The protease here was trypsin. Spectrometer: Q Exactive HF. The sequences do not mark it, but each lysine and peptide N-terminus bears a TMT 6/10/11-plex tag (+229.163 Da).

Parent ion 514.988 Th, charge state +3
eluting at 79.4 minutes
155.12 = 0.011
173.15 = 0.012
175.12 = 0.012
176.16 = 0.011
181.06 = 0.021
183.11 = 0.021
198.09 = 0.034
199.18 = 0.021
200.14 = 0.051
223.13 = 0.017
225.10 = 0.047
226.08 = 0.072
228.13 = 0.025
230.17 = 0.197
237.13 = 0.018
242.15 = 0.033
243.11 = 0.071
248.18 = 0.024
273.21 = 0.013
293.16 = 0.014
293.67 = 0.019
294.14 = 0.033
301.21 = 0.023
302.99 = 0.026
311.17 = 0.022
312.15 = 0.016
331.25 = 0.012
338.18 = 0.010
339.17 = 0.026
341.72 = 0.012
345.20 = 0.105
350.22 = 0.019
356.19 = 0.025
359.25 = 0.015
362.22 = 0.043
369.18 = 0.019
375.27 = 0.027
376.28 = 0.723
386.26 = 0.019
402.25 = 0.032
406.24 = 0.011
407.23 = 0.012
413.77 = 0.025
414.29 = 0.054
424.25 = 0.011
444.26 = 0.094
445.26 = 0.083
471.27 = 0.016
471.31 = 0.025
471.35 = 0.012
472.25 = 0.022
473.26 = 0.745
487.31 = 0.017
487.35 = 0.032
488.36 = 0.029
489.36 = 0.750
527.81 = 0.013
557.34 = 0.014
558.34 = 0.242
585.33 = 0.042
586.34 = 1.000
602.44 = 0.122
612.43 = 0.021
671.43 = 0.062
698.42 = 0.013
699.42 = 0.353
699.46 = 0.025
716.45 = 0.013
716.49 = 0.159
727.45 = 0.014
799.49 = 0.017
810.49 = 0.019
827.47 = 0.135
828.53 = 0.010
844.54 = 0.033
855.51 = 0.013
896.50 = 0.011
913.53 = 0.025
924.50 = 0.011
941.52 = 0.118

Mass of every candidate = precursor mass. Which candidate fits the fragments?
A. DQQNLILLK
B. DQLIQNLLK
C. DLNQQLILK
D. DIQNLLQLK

It is B, DQLIQNLLK. Looking at matched b and y ions, we get 6 for A, 11 for B, 5 for C and 4 for D.

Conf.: very strong, 99%
Fragment annotation: y1 at 376.28, y2 at 489.36, y3 at 602.44, y4 at 716.49, y5 at 844.54, b1 at 345.20, b2 at 473.26, b3 at 586.34, b4 at 699.42, b5 at 827.47, b6 at 941.52, y1-NH3 at 359.25, y2-H2O at 471.35, y4-NH3 at 699.46, b6-NH3 at 924.50, a2 at 445.26, a3 at 558.34, a4 at 671.43, a5 at 799.49, a6 at 913.53, internal-NL-CO at 200.14, internal-NL at 228.13, internal-QL at 242.15, internal-QN at 243.11, internal-IQN at 356.19, intact tag at 230.17